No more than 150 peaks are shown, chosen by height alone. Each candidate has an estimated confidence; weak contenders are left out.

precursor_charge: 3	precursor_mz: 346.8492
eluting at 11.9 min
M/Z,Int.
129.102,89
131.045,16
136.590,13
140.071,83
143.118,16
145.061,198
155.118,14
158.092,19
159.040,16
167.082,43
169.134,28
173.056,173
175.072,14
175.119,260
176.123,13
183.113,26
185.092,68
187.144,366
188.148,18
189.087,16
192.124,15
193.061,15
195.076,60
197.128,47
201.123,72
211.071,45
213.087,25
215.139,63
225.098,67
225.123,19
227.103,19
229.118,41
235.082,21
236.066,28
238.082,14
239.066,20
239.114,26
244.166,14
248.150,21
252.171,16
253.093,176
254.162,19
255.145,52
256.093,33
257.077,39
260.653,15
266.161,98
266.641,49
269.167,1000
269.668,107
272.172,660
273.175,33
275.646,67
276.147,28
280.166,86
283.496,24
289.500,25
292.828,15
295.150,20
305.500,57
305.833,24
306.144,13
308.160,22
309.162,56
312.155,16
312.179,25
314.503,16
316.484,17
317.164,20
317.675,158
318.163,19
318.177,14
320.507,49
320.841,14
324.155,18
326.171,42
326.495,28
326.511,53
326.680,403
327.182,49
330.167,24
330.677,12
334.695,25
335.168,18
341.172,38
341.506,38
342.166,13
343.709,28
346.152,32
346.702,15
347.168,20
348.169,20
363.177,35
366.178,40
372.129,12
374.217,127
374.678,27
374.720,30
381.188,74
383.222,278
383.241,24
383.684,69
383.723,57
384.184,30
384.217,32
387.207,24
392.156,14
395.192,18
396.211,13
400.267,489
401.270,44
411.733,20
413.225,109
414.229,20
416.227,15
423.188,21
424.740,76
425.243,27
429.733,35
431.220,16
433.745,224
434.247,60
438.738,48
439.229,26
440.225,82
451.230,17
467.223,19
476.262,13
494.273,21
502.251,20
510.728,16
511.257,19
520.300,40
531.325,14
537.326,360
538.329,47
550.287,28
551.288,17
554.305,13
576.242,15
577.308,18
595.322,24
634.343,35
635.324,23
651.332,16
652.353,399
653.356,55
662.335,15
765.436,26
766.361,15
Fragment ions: y1 175.12, y2 272.17, y2²⁺ 136.59, y3 400.27, y4 537.33, y4²⁺ 269.17, y5 652.35, y5²⁺ 326.68, y6 765.44, y6²⁺ 383.22, y7²⁺ 433.75, y7³⁺ 289.50, b1 173.06, y1-NH3 158.09, y2-H2O 254.16, y2-NH3 255.15, y3-NH3 383.24, y3-NH3²⁺ 192.12, y4-NH3 520.30, y4-NH3²⁺ 260.65, y5-H2O 634.34, y5-NH3 635.32, y5-H2O²⁺ 317.68, y5-NH3²⁺ 318.16, y6-H2O²⁺ 374.22, y7-H2O²⁺ 424.74, b2-H2O 256.09, a1 145.06, prec-NH3³⁺ 341.17, internal TL-CO 187.14, internal TL-H2O 197.13, internal LD-CO 201.12, internal TL 215.14, internal DH-CO 225.10, internal LD 229.12, internal DH 253.09, internal HK 266.16, internal TLD-H2O 312.16, internal TLD 330.17, internal LDH 366.18, internal DHK 381.19, internal TLDH 467.22, internal LDHK 494.27, y1+i 176.12, internal TL-CO+i 188.15, y4²⁺+i 269.67, y2+i 273.18, y5-H2O²⁺+i 318.18, y5²⁺+i 327.18, prec-NH3³⁺+i 341.51, y6-H2O²⁺+i 374.72, y6²⁺+i 383.72, y3+i 401.27, y7-H2O²⁺+i 425.24, y7²⁺+i 434.25, y4+i 538.33, y5+i 653.36
Peptide matches:
1. (+43.01)-ETLDHKPR (secure, 99%)
Theoretical neutral mass: 1037.5254 Da | Precursor error: +0.3 ppm | Bond coverage: 7 of 7 | Protein match: Dolichyl-diphosphooligosaccharide--protein glycosyltransferase subunit STT3B (STT3B, Q8TCJ2) | Protein's organism: Homo sapiens

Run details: Derived from Homo sapiens. Experimental condition: clinical group: histologically normal; time: adult; material: CD4+ T cells; extract: basic reversed-phase peptide fractionation; method: basic reversed-phase fractionation, LTQ Orbitrap Elite; fraction: 03. Enzyme: trypsin. Peptides were fragmented with HCD.